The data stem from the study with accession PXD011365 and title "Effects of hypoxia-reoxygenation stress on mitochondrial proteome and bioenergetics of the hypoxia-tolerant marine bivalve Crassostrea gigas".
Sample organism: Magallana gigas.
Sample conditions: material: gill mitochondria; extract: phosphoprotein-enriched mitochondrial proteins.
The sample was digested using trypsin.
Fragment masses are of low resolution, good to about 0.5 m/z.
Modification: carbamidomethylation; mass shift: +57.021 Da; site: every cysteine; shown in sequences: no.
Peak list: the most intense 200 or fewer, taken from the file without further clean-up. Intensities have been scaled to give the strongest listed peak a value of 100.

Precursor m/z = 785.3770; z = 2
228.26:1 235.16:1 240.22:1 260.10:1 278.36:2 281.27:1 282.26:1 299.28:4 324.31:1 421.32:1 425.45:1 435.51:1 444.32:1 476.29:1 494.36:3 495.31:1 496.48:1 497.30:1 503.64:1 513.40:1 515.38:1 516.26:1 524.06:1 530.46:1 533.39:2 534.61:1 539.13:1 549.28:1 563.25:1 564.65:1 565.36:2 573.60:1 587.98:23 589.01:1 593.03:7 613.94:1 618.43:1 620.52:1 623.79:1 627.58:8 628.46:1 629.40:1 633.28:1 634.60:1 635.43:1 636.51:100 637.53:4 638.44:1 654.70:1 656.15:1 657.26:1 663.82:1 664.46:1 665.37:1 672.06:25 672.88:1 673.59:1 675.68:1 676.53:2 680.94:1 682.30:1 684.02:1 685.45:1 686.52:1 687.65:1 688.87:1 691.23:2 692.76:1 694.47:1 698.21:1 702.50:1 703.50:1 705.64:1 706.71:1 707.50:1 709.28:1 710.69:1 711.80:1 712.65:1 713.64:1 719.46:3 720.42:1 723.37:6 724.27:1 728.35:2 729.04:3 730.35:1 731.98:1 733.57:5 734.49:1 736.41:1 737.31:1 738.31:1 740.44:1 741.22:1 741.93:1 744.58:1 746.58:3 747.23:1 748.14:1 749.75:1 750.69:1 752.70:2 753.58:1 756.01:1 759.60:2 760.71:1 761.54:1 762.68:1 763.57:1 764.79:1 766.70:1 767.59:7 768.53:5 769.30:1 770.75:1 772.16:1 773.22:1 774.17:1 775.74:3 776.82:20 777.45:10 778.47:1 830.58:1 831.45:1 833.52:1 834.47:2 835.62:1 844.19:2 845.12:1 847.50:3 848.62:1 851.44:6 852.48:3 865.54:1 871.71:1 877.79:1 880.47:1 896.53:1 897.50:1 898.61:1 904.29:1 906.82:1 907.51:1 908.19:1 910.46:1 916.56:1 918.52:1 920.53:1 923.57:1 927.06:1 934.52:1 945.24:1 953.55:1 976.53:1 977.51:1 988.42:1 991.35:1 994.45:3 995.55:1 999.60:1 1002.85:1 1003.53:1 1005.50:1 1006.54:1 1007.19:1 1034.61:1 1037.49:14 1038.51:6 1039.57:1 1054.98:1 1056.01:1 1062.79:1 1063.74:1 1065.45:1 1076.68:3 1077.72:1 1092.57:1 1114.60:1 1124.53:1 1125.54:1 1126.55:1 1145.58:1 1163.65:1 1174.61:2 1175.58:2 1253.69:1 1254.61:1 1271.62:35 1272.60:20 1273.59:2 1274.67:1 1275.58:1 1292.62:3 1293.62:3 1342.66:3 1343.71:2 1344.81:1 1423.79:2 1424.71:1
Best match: NLAPHWQSAASEMK 0.99
Monoisotopic mass: 1568.7406 Da
Precursor mass error: -0.7 ppm
Intensity explained: 59%
Bond coverage: 10 of 13
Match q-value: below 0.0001
Measured neutral mass: 1568.739 Da
Stretches of unproven order: S8-A10, S11-E12
Fragment ions: 278.36: y2 | 494.36: y4 | 723.37: y7 | 851.44: y8 | 1037.49: y9 | 587.98: y10^2 | 1271.62: y11 | 1342.66: y12 | 672.06: y12^2 | 728.35: y13^2 | 299.28: b3 | 533.39: b5 | 719.46: b6 | 847.50: b7 | 1076.68: b10 | 1292.62: b12 | 1423.79: b13 | 834.47: y8-NH3 | 627.58: y11-H2O^2 | 636.51: y6 or y11^2 | 495.31: y4 M+1 | 720.42: b6 M+1 | 724.27: y7 M+1 | 835.62: y8-NH3 M+1 | 848.62: b7 M+1 | 852.48: y8 M+1 | 1038.51: y9 M+1 | 1077.72: b10 M+1 | 1272.60: y11 M+1 | 1343.71: y12 M+1 | 1424.71: b13 M+1